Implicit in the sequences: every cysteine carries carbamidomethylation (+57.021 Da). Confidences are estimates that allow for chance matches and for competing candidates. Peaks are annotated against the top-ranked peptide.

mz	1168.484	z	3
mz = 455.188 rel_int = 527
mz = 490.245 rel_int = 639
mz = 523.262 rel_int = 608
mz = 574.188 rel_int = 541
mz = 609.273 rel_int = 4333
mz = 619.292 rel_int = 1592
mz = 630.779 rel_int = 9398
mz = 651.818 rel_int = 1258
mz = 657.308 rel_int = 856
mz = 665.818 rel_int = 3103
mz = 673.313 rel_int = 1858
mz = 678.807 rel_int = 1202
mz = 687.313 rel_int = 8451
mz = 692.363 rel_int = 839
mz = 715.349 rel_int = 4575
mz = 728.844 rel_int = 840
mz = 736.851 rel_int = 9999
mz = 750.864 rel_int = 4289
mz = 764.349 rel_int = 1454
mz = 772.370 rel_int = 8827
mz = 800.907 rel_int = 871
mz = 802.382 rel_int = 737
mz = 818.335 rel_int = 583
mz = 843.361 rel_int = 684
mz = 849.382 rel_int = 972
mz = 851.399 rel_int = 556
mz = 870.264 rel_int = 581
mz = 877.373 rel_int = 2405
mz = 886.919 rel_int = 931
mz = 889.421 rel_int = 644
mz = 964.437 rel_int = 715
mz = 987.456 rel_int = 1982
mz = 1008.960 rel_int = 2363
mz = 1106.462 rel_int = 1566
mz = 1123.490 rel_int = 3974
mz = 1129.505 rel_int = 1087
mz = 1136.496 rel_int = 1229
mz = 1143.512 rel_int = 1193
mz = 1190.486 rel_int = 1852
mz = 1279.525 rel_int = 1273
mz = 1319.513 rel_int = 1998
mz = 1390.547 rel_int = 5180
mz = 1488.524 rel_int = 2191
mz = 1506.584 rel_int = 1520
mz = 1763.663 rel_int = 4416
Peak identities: nothing assigned
ID: no confident match

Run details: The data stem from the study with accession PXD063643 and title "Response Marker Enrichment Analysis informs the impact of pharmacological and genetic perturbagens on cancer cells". Origin (species): Homo sapiens. Sample details: strain: P31/FUJ; material: acute myeloid leukaemia cell line cells; health: acute myeloid leukaemia; treatment: cytarabine; dose: 2 µM; time: 2 h; extract: phosphopeptide enrichment (TiO2). Enzyme: trypsin. The peptides were measured on Q Exactive.